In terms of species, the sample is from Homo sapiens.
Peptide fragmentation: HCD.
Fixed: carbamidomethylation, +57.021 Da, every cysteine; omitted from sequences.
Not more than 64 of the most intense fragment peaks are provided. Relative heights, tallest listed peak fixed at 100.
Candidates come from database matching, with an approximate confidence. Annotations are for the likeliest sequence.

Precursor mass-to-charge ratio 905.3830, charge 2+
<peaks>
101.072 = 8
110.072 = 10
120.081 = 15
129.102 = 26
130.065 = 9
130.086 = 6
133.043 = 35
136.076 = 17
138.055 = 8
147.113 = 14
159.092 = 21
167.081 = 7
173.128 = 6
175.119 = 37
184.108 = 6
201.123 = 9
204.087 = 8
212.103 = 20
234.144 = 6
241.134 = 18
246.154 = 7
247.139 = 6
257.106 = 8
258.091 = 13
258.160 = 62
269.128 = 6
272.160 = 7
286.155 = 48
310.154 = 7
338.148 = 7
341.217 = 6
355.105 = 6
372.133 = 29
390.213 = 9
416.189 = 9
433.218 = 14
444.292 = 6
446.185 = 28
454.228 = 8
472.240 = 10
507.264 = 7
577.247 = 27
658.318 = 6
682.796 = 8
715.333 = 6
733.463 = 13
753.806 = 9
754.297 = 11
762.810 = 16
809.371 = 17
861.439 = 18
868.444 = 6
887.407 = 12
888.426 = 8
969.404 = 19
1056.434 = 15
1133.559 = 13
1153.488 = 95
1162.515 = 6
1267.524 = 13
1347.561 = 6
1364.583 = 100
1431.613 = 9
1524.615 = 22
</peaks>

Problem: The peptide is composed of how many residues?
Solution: 15 amino acid residues.

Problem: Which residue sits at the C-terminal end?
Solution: Arginine, R.

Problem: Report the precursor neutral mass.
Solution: 1808.751 Da, which is the difference m/z − 1.00728 multiplied by 2.

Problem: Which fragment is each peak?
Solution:
1364.58 → y12
1153.49 → y10
258.16 → a2
286.16 → b2
175.12 → y1
133.04 → imm(C(cam))
372.13 → CPN internal
446.19 → b3
577.25 → y10 2+
1524.62 → y13
159.09 → imm(W)
212.10 → PN internal
969.40 → y8
809.37 → y7
762.81 → y13 2+
120.08 → imm(F)
1056.43 → y9
258.09 → CP internal
1267.52 → y11
754.30 → y13-NH3 2+
753.81 → y13-H2O 2+
682.80 → y12 2+
507.26 → y4
246.15 → y2
184.11 → PN-CO internal
1347.56 → y12-NH3

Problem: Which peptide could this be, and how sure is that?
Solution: WVCPNPSCGNMNFAR - secure, 99%

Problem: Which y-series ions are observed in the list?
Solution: y1, y2, y4, y7, y8, y9, y10, y11, y12 and y13.

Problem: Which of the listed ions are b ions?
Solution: b2 and b3.

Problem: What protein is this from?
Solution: TATA-binding protein-associated factor 2N (TAF15, Q92804), residues 358 to 372.